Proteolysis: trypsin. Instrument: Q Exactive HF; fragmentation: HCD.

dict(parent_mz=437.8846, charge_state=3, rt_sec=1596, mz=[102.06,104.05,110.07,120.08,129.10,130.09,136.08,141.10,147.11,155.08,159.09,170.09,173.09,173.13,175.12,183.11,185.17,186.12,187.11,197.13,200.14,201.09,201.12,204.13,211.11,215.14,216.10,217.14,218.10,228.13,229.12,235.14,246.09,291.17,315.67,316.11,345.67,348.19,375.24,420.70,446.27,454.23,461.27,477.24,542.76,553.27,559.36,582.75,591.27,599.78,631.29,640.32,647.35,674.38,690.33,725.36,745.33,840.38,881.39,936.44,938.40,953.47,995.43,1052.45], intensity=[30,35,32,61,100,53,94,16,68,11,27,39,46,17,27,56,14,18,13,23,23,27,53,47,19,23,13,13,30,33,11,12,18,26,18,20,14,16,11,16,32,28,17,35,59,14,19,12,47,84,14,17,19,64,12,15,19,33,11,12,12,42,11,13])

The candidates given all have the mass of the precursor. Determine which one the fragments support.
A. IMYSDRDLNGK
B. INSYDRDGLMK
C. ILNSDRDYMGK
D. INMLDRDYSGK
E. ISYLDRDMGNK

D
The b and y ions that match come to 4 for A, 4 for B, 3 for C, 12 for D and 3 for E.

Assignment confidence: confident, 99%
Ions assigned: 104.05 [immonium M], 129.10 [y1-H2O], 130.09 [y1-NH3], 136.08 [immonium Y], 147.11 [y1], 186.12 [y2-H2O], 187.11 [y2-NH3], 200.14 [a2], 201.12 [int LD-CO], 204.13 [y2], 211.11 [b2-NH3], 218.10 [int NM-CO], 228.13 [b2], 229.12 [int LD], 246.09 [int NM], 291.17 [y3], 420.70 [y7²⁺], 454.23 [y4], 477.24 [y8²⁺], 542.76 [y9²⁺], 591.27 [y10-NH3²⁺], 599.78 [y10²⁺], 725.36 [y6], 840.38 [y7], 936.44 [y8-NH3], 953.47 [y8]